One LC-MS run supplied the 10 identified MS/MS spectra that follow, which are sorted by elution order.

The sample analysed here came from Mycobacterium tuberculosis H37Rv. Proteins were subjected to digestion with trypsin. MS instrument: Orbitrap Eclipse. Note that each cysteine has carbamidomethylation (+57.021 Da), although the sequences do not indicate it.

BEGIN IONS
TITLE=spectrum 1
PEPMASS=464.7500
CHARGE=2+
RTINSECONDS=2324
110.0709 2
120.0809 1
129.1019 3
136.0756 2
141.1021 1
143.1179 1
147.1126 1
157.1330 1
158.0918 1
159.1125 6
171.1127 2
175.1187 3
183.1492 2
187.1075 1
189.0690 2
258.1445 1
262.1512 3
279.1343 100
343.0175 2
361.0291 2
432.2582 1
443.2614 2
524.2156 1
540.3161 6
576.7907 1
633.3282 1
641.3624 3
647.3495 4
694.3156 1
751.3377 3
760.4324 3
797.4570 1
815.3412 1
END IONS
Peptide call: MGVTPPQAK [0.90]
Peak identities: 147.1126 y1; 443.2614 y4; 540.3161 y5; 641.3624 y6; 797.4570 y8; 189.0690 b2; 129.1019 y1-H2O; 262.1512 y5-NH3²⁺; 694.3156 b7-NH3

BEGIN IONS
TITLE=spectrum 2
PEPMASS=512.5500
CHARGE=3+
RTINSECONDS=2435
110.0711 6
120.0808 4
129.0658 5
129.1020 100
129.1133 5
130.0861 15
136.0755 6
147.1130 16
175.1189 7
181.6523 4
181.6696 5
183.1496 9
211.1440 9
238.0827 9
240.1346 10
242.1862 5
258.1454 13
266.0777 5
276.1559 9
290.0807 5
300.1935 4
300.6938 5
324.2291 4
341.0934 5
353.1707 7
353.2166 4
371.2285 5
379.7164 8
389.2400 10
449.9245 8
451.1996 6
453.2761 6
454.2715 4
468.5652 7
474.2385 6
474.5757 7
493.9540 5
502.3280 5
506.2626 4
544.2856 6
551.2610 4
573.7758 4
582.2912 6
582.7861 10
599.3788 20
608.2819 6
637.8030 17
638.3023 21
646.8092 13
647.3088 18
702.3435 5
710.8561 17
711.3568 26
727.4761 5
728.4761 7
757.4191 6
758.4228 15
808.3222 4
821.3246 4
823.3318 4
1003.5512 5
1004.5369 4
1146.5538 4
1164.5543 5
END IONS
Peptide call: WHDGDYGPGSAM(+15.99)AR [0.90]
Peak identities: 175.1189 y1; 551.2610 y5; 608.2819 y6; 353.1707 y7²⁺; 544.2856 y6-CH4SO; 110.0711 immonium H; 129.1133 immonium R; 136.0755 immonium Y
Looks chimeric with: LKECCDKPLLEK (3+, m/z 511.60): 147.1130 y1; 242.1862 b2; 276.1559 y2; 371.2285 b3; 389.2400 y3; 599.3788 y5; 727.4761 y6

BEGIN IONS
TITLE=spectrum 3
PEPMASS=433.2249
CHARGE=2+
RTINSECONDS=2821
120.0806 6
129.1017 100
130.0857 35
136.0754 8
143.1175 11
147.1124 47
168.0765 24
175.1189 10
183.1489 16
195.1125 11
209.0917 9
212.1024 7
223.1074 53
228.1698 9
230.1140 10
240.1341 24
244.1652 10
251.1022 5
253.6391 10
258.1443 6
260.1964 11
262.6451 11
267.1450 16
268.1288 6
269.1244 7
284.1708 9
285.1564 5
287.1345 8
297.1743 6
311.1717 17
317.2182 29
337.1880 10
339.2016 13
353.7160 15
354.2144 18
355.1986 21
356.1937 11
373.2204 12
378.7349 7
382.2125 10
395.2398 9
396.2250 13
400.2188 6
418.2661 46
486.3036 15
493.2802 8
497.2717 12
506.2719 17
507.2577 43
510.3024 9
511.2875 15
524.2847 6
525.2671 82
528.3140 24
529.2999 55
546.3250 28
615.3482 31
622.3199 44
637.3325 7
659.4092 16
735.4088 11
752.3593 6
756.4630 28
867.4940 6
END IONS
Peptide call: SYELPTR [0.90]
Peak identities: 175.1189 y1; 373.2204 y3; 486.3036 y4; 615.3482 y5; 251.1022 b2; 356.1937 y3-NH3; 223.1074 a2; 136.0754 immonium Y
Looks chimeric with: QGVKEPLQTGIK (3+, m/z 433.25): 147.1124 y1; 260.1964 y2; 285.1564 b3; 317.2182 y3; 418.2661 y4; 546.3250 y5; 659.4092 y6; 756.4630 y7

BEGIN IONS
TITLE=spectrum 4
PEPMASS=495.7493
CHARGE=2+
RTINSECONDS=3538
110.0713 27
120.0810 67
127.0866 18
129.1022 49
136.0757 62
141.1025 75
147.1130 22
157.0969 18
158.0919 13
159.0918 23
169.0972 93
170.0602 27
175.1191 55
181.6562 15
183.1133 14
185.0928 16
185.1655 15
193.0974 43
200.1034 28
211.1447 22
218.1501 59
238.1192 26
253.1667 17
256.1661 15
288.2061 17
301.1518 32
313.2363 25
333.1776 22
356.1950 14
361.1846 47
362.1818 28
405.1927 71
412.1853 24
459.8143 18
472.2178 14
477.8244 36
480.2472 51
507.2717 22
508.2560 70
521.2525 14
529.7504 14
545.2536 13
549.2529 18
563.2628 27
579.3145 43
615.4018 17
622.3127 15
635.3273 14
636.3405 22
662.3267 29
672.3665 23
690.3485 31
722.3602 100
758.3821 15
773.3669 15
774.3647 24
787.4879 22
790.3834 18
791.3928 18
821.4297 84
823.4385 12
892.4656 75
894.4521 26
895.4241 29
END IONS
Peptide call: (-17.03)-QTAQVFDAK [0.99]
Peak identities: 147.1130 y1; 218.1501 y2; 333.1776 y3; 480.2472 y4; 579.3145 y5; 412.1853 b4; 129.1022 y1-H2O; 690.3485 y6-NH3; 185.0928 a2; 120.0810 immonium F

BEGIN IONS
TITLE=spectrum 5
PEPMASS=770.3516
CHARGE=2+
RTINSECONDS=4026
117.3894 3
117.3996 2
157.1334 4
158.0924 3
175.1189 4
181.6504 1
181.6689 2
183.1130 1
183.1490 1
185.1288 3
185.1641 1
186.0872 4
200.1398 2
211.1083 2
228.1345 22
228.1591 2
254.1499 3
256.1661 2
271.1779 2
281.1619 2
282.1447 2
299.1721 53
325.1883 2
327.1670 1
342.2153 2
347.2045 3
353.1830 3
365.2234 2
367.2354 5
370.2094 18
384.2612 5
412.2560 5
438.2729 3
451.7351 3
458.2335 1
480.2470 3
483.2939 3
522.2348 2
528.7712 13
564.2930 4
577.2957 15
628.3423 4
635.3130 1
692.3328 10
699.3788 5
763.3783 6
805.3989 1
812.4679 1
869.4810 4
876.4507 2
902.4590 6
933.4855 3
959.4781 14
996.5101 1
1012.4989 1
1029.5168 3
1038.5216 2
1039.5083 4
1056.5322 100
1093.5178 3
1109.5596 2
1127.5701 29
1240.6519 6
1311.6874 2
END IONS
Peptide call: LGEM(+15.99)CGLAGIAM(+15.99)ER [0.90]
Peak identities: 175.1189 y1; 522.2348 y4; 635.3130 y5; 692.3328 y6; 763.3783 y7; 876.4507 y8; 933.4855 y9; 1093.5178 y10; 158.0924 y1-NH3; 628.3423 y6-CH4SO; 699.3788 y7-CH4SO; 812.4679 y8-CH4SO; 869.4810 y9-CH4SO; 458.2335 y9-H2O²⁺; 1029.5168 y10-CH4SO; 282.1447 b3-H2O
Looks chimeric with: INAIAPGPIDTEATR (2+, m/z 769.91): 228.1345 b2; 299.1721 b3; 347.2045 y3; 412.2560 b4; 483.2939 b5; 577.2957 y5; 902.4590 y8; 959.4781 y9; 1056.5322 y10; 1127.5701 y11; 1240.6519 y12; 1311.6874 y13

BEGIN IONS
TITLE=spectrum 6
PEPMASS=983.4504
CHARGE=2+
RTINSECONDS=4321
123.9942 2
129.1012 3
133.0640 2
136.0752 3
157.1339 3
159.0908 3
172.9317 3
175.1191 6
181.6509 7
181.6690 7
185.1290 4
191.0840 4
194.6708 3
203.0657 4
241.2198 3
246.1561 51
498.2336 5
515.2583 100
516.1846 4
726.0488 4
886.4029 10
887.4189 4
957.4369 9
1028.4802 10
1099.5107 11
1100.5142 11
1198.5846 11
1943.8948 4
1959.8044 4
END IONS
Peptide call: ALDSMSYVAAAGQADPGDAR [0.90]
Peak identities: 175.1191 y1; 246.1561 y2; 515.2583 y5; 886.4029 y9; 957.4369 y10; 1028.4802 y11; 1099.5107 y12; 1198.5846 y13; 185.1290 b2; 498.2336 y5-NH3; 157.1339 a2; 203.0657 int. DS; 136.0752 immonium Y; 1100.5142 y12 iso1

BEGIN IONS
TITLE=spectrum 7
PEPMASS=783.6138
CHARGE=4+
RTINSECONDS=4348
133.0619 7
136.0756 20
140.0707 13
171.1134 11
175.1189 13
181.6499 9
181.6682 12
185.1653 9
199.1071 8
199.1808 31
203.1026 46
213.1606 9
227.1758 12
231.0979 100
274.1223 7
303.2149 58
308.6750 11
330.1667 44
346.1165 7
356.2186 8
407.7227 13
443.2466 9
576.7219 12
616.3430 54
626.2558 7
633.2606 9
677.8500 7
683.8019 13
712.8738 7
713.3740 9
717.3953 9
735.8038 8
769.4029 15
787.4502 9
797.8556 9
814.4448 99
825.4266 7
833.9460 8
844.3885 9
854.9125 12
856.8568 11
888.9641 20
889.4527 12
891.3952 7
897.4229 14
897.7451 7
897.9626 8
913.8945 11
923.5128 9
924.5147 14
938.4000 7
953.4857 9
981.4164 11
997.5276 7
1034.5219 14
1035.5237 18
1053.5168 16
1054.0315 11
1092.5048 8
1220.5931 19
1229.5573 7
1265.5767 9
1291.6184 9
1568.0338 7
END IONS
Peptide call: TEVLCANCDSHLGHVFAGEGYPTPTDKR [0.90]
Peak identities: 175.1189 y1; 303.2149 y2; 616.3430 y5; 308.6750 y5²⁺; 717.3953 y6; 814.4448 y7; 407.7227 y7²⁺; 1034.5219 y9; 1220.5931 y11; 1291.6184 y12; 1229.5573 y22²⁺; 231.0979 b2; 330.1667 b3; 443.2466 b4; 203.1026 a2; 171.1134 int. LG; 185.1653 int. VL-CO; 199.1071 int. PT; 213.1606 int. VL; 274.1223 int. LC; 346.1165 int. CAN; 136.0756 immonium Y; 1035.5237 y9 iso1

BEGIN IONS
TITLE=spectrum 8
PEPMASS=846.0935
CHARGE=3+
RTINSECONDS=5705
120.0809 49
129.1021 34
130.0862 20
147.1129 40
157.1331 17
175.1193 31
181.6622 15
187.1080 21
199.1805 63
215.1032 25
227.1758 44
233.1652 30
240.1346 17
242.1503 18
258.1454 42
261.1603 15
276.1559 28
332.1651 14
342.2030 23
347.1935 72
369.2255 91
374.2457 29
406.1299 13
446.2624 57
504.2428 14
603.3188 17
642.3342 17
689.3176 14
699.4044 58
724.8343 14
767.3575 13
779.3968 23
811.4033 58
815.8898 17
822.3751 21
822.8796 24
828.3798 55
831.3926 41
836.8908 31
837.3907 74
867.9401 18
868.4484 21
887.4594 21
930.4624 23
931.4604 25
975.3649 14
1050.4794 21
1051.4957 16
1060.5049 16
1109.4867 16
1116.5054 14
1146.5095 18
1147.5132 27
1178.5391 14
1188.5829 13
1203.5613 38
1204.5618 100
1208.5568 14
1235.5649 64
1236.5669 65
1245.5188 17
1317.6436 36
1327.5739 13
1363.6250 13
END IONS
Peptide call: AIM(+15.99)EEVLLPVM(+15.99)YDIPSRDDVAK [0.90]
Peak identities: 147.1129 y1; 887.4594 y8; 811.4033 y14²⁺; 867.9401 y15²⁺; 332.1651 b3; 689.3176 b6; 129.1021 y1-H2O; 130.0862 y1-NH3; 779.3968 y14-CH4SO²⁺; 157.1331 a2; 868.4484 y15²⁺ iso1
Looks chimeric with: IIFLGSEVNDEIANR (2+, m/z 845.44): 175.1193 y1; 227.1758 b2; 374.2457 b3; 831.3926 y7; 930.4624 y8; 1203.5613 y11

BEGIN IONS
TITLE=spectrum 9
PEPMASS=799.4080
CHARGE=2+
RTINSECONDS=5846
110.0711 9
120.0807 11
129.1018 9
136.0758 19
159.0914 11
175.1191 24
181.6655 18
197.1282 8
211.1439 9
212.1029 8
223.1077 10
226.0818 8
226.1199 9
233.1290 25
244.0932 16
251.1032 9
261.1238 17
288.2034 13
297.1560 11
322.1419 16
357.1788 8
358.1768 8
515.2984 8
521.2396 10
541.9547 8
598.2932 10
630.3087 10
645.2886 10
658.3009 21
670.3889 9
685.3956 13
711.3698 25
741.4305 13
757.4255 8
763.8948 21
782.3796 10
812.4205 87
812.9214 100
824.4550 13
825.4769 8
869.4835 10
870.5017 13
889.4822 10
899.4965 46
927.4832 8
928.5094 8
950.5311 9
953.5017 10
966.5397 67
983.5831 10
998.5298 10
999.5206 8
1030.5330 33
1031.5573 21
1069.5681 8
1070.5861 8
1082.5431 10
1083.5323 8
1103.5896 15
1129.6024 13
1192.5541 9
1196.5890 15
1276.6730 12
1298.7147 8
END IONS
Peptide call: SYAFVMPETALAAAR [0.90]
Peak identities: 175.1191 y1; 899.4965 y9; 1030.5330 y10; 1129.6024 y11; 1276.6730 y12; 251.1032 b2; 322.1419 b3; 223.1077 a2; 120.0807 immonium F; 136.0758 immonium Y
Looks chimeric with: IPVSDAQLEENPYLPPYYHPGLNAPEIR (4+, m/z 798.91): 211.1439 b2; 288.2034 y2; 711.3698 b7; 824.4550 b8; 869.4835 y8; 966.5397 y9; 1082.5431 b10; 1103.5896 y10

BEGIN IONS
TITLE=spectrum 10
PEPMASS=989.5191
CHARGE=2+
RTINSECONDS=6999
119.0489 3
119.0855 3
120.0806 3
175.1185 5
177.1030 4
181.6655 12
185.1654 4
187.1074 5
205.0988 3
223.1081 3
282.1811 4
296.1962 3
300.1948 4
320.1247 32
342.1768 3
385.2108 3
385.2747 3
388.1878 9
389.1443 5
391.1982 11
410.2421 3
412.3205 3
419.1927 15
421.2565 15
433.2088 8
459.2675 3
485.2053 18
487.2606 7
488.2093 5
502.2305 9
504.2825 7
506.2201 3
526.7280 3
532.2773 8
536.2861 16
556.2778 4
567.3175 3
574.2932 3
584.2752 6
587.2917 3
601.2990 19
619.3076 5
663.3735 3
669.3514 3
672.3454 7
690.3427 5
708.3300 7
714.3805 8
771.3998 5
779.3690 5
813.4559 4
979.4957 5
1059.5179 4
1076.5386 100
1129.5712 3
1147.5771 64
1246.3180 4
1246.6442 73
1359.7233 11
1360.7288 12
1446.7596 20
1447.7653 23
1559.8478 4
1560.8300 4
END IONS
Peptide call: GFDVLSIVAPTVAGDDVFR [0.99]
Peak identities: 175.1185 y1; 421.2565 y3; 536.2861 y4; 708.3300 y6; 779.3690 y7; 979.4957 y9; 1076.5386 y10; 1147.5771 y11; 574.2932 y11²⁺; 1246.6442 y12; 1359.7233 y13; 1446.7596 y14; 1559.8478 y15; 205.0988 b2; 320.1247 b3; 419.1927 b4; 532.2773 b5; 619.3076 b6; 1059.5179 y10-NH3; 1129.5712 y11-H2O; 601.2990 b6-H2O; 714.3805 b7-H2O; 813.4559 b8-H2O; 177.1030 a2; 391.1982 a4; 504.2825 a5; 282.1811 int. VLS-H2O; 300.1948 int. VLS; 120.0806 immonium F; 1360.7288 y13 iso1; 1447.7653 y14 iso1